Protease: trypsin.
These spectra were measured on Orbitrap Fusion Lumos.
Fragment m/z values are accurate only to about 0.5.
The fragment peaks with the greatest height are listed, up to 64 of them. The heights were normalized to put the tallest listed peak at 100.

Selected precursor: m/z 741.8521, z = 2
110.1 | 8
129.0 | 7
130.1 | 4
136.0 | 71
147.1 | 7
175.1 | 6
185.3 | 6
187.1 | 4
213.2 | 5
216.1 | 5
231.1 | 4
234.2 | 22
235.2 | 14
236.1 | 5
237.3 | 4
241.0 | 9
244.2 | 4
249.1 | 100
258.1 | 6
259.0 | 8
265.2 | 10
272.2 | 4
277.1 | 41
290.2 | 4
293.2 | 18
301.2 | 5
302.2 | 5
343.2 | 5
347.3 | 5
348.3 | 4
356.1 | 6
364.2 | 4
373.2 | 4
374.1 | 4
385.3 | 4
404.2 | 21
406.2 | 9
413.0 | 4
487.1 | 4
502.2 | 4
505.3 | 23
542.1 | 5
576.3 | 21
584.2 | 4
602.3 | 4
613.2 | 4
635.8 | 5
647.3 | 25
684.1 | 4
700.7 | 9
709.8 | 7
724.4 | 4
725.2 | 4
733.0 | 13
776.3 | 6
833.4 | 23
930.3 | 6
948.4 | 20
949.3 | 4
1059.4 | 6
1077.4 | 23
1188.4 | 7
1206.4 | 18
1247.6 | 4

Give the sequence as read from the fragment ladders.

The 2+ precursor ion, m/z 741.8521, has neutral mass 1481.690 Da.

y series, read from the C-terminus, starting from water plus a proton (19.018):
y1 147.1: +128.1 = K/Q
y2 234.2: +87.1 = S
y3 347.3: +113.1 = L/I
y4 404.2: +56.9 = G
y5 505.3: +101.1 = T
y6 576.3: +71.0 = A
y7 647.3: +71.0 = A
y8 776.3: +129.0 = E
y9 833.4: +57.1 = G
y10 948.4: +115.0 = D
y11 1077.4: +129.0 = E
y12 1206.4: +129.0 = E
Subtracting the last y ion from MH+: 276.3 = a mass that would fit E + F, or E + M(+15.99), or L/I + Y

The b ladder begins at 1.007 (a proton) and is read from the N-terminus:
b2 277.1: +276.1 = a mass that would fit E + F, or E + M(+15.99), or L/I + Y
b3 406.2: +129.1 = E

Putting the steps together: (276.1 Da)EEDGEAATGLS(K/Q). This is not a full sequence. Leu and Ile weigh the same, so both are written L.

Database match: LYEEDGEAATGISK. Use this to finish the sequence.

Gap 276.1 -> LY (276.147)
Calculated mass 1481.689 Da; observed 1481.690 Da.

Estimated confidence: 99%
Annotated peaks:
| m/z | ion |
|---|---|
| 249.1 | a(2) |
| 136.0 | imm(Y) |
| 277.1 | b(2) |
| 647.3 | y(7) |
| 1077.4 | y(11) |
| 505.3 | y(5) |
| 833.4 | y(9) |
| 234.2 | y(2) |
| 404.2 | y(4) |
| 576.3 | y(6) |
| 948.4 | y(10) |
| 1206.4 | y(12) |
| 733.0 | parent-18^2 |
| 406.2 | b(3) |
| 1188.4 | y(12)-18 |
| 129.0 | y(1)-18 |
| 147.1 | y(1) |
| 1059.4 | y(11)-18 |
| 930.3 | y(10)-18 |
| 776.3 | y(8) |
| 347.3 | y(3) |
| 216.1 | y(2)-18 |
| 949.3 | y(10) 13C |